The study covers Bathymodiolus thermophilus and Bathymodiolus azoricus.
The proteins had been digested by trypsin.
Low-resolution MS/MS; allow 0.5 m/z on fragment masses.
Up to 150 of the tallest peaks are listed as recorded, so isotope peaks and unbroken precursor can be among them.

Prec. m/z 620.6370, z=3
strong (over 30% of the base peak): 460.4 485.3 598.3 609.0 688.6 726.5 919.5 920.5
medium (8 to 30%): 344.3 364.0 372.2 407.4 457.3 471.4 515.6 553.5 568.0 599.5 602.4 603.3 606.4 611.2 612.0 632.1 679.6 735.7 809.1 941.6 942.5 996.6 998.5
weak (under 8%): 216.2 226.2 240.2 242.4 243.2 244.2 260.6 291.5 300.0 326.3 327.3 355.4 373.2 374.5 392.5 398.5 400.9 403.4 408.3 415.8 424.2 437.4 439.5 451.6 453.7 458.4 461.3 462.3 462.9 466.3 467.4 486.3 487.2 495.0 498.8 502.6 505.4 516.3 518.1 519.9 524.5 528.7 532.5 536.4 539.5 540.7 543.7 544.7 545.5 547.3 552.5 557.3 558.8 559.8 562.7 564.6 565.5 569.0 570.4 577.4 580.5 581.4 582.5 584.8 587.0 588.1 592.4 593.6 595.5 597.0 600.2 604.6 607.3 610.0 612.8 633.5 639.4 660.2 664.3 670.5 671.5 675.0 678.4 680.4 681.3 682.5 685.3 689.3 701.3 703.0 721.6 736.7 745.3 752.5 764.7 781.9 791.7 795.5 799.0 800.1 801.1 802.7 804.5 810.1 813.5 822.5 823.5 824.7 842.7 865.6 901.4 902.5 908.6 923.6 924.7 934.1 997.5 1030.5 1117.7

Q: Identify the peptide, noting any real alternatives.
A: DQQIIQSQPSETTGAEK (prob. 99%)

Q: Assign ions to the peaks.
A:
y9 919.5
y9(2+) 460.4
b5 598.3
b4 485.3
b6 726.5
y9 M+1 920.5
y13(2+) 688.6
y11(2+) 568.0
b8 941.6
a4 457.3
y12(2+) 632.1
y13-H2O(2+) 679.6
a3 344.3
y15(2+) 809.1
b8 M+1 942.5
y6 606.4
b5 M+1 599.5
b3 372.2
y10-H2O(2+) 515.6
b8(2+) 471.4
b7(2+) 407.4
b7 813.5
y6 M+1 607.3
b4 M+1 486.3
b3 M+1 373.2
y8 822.5
y8 M+1 823.5

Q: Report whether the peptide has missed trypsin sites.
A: Missed cleavages: none.

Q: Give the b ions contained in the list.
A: b3, b4, b5, b6, b7 and b8.